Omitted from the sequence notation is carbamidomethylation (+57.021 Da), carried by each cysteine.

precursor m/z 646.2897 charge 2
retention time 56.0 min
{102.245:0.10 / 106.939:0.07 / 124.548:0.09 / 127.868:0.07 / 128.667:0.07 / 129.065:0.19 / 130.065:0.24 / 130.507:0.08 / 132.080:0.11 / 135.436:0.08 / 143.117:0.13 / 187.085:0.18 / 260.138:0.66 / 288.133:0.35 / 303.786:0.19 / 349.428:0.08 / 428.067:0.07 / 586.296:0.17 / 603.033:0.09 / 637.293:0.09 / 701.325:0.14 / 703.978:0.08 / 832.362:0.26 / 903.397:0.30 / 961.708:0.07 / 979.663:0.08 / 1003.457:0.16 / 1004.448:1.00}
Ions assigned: y4 586.296; y5 701.325; y6 832.362; y7 903.397; y8 1004.448; b2 288.133; a2 260.138
Peptide: TWTAMN[Deamidated]TYFR
Estimated confidence: very strong, 99%
Lower-ranked matches: -
Modified residues: deamidation on N6; Molecular formula: C59H82N14O17S; Monoisotopic mass: 1290.5703 Da; Intensity explained: 55%; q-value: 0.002; Residues the ladder does not order: T1-W2, T7-R10

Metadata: The origin of the sample is Actinia fragacea. Cleaved with trypsin. Peptides were fragmented with HCD and the spectra were recorded on Q Exactive HF.